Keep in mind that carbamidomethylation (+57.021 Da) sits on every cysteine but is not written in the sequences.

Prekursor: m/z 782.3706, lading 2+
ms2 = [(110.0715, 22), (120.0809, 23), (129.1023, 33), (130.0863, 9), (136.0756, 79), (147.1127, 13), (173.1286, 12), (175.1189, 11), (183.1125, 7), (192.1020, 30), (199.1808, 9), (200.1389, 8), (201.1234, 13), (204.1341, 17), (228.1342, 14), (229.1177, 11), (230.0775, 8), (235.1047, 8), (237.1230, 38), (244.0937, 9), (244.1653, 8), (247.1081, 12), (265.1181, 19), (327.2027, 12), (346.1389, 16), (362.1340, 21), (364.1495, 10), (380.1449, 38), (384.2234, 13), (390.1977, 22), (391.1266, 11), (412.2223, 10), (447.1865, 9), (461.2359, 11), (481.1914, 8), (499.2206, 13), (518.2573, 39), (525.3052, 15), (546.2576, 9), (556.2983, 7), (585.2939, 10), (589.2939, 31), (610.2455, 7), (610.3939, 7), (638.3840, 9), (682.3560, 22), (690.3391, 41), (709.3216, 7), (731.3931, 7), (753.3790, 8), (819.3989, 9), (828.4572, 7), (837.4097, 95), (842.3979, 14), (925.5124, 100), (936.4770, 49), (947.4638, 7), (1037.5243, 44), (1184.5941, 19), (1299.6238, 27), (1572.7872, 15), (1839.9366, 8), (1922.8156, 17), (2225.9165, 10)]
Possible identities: {"YTDFTVFTAGAGEGK": 0.99}
Modified residues: none
Molecular formula: C71H102N16O24
Monoisotopic mass: 1562.7253 Da
Precursor error: +0.9 ppm
Share of listed intensity explained: 62%
Source protein: Calponin-homology (CH) domain-containing protein (NEMVEDRAFT_v1g239614, A7RNL3)
Position in protein: 828-842
Ion assignments:
120.0809 → imm(F)
129.1023 → y1-H2O
130.0863 → y1-NH3
136.0756 → imm(Y)
147.1127 → y1
173.1286 → internal-TV-CO
183.1125 → internal-TV-H2O
201.1234 → internal-TV
204.1341 → y2
237.1230 → a2
244.0937 → internal-GEG
247.1081 → b2-H2O
265.1181 → b2
346.1389 → internal-TDF-H2O
362.1340 → b3-H2O
364.1495 → internal-TDF
380.1449 → b3
390.1977 → y4
461.2359 → y5
518.2573 → y6
589.2939 → y7
610.2455 → b5-H2O
690.3391 → y8
709.3216 → b6-H2O
819.3989 → y9-H2O
837.4097 → y9
936.4770 → y10
1037.5243 → y11
1184.5941 → y12
1299.6238 → y13

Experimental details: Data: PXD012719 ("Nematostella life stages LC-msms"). This sample is of Nematostella vectensis origin. The enzyme used for digestion was trypsin. Data acquired on Q Exactive. Where isotope peaks gave a fragment's charge, it was converted to its singly charged m/z.